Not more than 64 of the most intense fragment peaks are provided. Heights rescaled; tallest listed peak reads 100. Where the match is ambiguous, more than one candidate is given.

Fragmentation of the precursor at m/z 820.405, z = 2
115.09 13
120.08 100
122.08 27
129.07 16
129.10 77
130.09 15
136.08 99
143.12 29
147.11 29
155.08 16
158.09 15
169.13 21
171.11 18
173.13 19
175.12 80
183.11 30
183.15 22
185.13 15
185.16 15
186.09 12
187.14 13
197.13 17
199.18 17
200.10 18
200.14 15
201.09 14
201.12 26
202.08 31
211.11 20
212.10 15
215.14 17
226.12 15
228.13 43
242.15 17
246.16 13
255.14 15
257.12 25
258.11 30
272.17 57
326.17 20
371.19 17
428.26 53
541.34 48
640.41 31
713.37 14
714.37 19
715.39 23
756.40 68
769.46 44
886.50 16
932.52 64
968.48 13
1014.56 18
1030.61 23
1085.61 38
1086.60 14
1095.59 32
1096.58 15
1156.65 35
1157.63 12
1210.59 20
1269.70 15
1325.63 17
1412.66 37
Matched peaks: 175.12 = y(1) +R; 272.17 = y(2) +P; 428.26 = y(4) +GV; 541.34 = y(5) +L; 640.41 = y(6) +V; 769.46 = y(7) +E; 932.52 = y(8) +Y; 1095.59 = y(9) +Y; 1210.59 = y(10) +D; 1325.63 = y(11) +D; 1412.66 = y(12) +S; 228.13 = b(2) +LN; 158.09 = y(1)-17; 255.14 = y(2)-17; 211.11 = b(2)-17; 200.14 = a(2); 136.08 = immonium Y
Proposed sequence: LNSDDYYEVLGVPR - 99%
PTMs: none; Chemical formula: C73H110N18O25; Monoisotopic mass: 1638.7890 Da; Matched intensity: 39%; Backbone bonds with an ion: 11 of 13; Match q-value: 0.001; Order not fixed by the main ion series: L1-N2, G11-V12

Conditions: The protein sample was treated with trypsin for digestion. The fragments were produced by HCD.